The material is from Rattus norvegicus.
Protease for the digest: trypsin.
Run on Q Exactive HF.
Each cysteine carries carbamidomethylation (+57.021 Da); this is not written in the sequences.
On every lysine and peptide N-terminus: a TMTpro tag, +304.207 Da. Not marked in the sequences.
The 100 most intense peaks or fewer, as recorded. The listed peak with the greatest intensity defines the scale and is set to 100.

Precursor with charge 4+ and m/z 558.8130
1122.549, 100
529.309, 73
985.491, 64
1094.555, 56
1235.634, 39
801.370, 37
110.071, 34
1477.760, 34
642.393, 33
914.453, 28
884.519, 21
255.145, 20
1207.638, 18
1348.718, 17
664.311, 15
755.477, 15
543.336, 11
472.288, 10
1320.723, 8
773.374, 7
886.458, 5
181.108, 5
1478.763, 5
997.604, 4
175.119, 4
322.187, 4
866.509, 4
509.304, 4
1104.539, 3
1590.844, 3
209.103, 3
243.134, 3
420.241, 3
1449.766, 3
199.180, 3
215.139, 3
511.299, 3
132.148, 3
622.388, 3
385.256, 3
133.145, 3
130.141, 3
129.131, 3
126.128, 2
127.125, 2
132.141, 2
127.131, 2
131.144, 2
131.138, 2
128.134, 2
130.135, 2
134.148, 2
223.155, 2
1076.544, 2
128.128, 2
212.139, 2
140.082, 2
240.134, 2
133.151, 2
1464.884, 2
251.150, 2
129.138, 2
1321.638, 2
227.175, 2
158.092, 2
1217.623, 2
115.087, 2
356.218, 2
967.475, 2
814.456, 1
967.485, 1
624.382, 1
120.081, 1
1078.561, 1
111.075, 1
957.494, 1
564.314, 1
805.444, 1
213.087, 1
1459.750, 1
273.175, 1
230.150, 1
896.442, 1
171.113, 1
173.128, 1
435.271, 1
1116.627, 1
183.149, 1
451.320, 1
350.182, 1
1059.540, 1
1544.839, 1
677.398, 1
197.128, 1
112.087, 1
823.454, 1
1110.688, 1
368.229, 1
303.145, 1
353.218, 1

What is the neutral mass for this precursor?
First m/z − 1.00728, then × 4: 2231.223 Da.

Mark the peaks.
175.119 is y1; 385.256 is y3; 472.288 is y4; 529.309 is y5; 642.393 is y6; 755.477 is y7; 884.519 is y8; 997.604 is y9; 1110.688 is y10; 624.382 is y11++; 420.241 is b1; 664.311 is b3; 801.370 is b4; 914.453 is b5; 985.491 is b6; 1122.549 is b7; 1235.634 is b8; 1348.718 is b9; 1477.760 is b10; 1590.844 is b11; 158.092 is y1-NH3; 255.145 is y2-NH3; 368.229 is y3-NH3; 511.299 is y5-H2O; 866.509 is y8-H2O; 896.442 is b5-H2O; 967.485 is b6-H2O; 1104.539 is b7-H2O; 1217.623 is b8-H2O; 1459.750 is b10-H2O; 773.374 is a4; 886.458 is a5; 957.494 is a6; 1094.555 is a7; 1207.638 is a8; 1320.723 is a9; 1449.766 is a10; 171.113 is LG internal; 181.108 is AH-CO internal; 199.180 is II-CO internal; 209.103 is AH internal; 215.139 is IE-CO internal; 223.155 is HI-CO internal; 227.175 is II internal; 243.134 is IE internal; 251.150 is HI internal; 322.187 is HIA internal; 356.218 is IIE internal; 435.271 is IAHI internal; 110.071 is imm(H); 112.087 is imm(R-NH3); 126.128 is reporter; 127.125 is reporter; 127.131 is reporter; 128.128 is reporter; 128.134 is reporter; 129.131 is reporter; 129.138 is reporter; 130.135 is reporter; 130.141 is reporter; 131.138 is reporter; 131.144 is reporter; 132.141 is reporter; 132.148 is reporter; 133.145 is reporter; 133.151 is reporter; 134.148 is reporter; 111.075 is imm(H) iso1; 1478.763 is b10 iso1

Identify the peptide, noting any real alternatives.
DEDHIAHIIELLGSIPR (almost certain, 99%)

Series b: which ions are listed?
b1, b3, b4, b5, b6, b7, b8, b9, b10 and b11.

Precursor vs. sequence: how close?
Calculation gives m/z 558.8131, hence an error of -0.3 ppm.

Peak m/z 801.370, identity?
Peak at m/z 801.370, assigned b4: the first 4 residues (DEDH), charge 1+.